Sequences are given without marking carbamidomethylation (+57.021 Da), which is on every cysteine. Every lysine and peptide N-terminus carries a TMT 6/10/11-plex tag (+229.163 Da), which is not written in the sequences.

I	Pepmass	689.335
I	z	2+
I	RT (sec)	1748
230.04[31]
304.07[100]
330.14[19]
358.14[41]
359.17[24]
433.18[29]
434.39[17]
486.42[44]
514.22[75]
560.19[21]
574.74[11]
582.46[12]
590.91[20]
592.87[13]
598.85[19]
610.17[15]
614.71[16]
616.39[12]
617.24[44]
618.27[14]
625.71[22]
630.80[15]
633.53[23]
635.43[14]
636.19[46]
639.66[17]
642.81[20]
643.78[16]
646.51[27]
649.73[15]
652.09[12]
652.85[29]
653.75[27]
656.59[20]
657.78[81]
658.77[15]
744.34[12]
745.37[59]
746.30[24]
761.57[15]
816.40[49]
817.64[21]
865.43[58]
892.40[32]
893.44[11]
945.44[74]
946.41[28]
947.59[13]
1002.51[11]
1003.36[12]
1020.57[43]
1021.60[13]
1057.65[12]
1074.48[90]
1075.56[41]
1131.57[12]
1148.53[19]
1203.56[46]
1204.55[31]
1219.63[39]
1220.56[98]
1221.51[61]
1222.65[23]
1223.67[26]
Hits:
#1 QQMQAEEER [99%]
Monoisotopic mass: 1376.6557 Da
Explained intensity: 44%
Backbone bonds with an ion: 8 of 8
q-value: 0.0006
Source protein: Uncharacterized protein (PCAL00307_LOCUS4082, A0A7S4E3X5)
Position in protein: 139-147
Measured neutral mass: 1376.655 Da
Fragment assignments:
304.07 → y2
433.18 → y3
892.40 → y7
1020.57 → y8
358.14 → b1
486.42 → b2
617.24 → b3
745.37 → b4
816.40 → b5
945.44 → b6
1074.48 → b7
1203.56 → b8
744.34 → y6-NH3
1003.36 → y8-NH3
330.14 → a1
618.27 → b3 M+1
746.30 → b4 M+1
893.44 → y7 M+1
946.41 → b6 M+1
1021.60 → y8 M+1
1075.56 → b7 M+1
1204.55 → b8 M+1

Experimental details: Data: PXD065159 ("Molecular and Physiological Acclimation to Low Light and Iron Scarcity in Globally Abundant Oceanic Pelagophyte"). Sampled organism(s): Pelagomonas calceolata. Recorded for this sample: strain: CCMP1756; material: cells; medium: Aquil synthetic seawater; mixed conditions: iron replete, deplete and resupply at high and low light, day and night, plus pooled reference; fraction: 4. The proteins had been digested by trypsin. Run on LTQ Orbitrap Velos, fragmented with CID. MS2 resolution: low (0.5 m/z tolerance).